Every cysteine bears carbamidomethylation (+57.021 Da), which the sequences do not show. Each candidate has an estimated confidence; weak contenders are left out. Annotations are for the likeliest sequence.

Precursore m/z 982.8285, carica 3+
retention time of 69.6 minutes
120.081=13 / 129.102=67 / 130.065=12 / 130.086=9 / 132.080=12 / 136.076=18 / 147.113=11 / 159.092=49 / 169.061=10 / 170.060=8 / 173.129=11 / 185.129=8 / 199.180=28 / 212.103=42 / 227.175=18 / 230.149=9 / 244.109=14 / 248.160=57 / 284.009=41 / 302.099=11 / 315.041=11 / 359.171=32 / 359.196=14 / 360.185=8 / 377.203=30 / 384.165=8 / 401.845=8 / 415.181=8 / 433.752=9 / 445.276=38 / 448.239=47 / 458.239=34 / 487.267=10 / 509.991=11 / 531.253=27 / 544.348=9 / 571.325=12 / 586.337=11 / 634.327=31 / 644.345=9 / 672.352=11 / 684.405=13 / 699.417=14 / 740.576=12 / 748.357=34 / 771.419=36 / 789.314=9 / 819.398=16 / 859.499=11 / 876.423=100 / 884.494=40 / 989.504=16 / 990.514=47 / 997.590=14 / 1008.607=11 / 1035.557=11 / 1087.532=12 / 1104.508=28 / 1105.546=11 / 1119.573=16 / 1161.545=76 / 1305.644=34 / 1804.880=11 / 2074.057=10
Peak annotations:
120.081 immonium F
129.102 y1-H2O
130.086 y1-NH3
147.113 y1
159.092 immonium W
169.061 b2-NH3
185.129 int(LA)
199.180 int(II-CO)
212.103 int(PN)
227.175 int(II)
230.149 y2-H2O
244.109 int(GW)
248.160 y2
302.099 int(ADD)
359.171 int(PNF)
359.196 y3-H2O
377.203 y3
415.181 int(LADD)
433.752 b8-H2O 2+
448.239 y4
458.239 int(PNFV)
487.267 int(KPNF)
571.325 int(PNFVI)
634.327 y5
672.352 b6
684.405 int(PNFVII)
748.357 y6
771.419 b7
819.398 y7
876.423 y8
884.494 b8
989.504 y9
997.590 b9
1161.545 y11
Peptide: GQKPNFVIILADDMGWGDLGANWAETK
Match probability: 90%
Matched intensity: 66% | Backbone bonds with an ion: 14 of 26 | Source protein: Arylsulfatase G (ARSG, Q96EG1) | Protein positions: 33-59 | Protein's organism: Homo sapiens

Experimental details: Organism(s): Homo sapiens. Protease used: trypsin. Frag. method: HCD.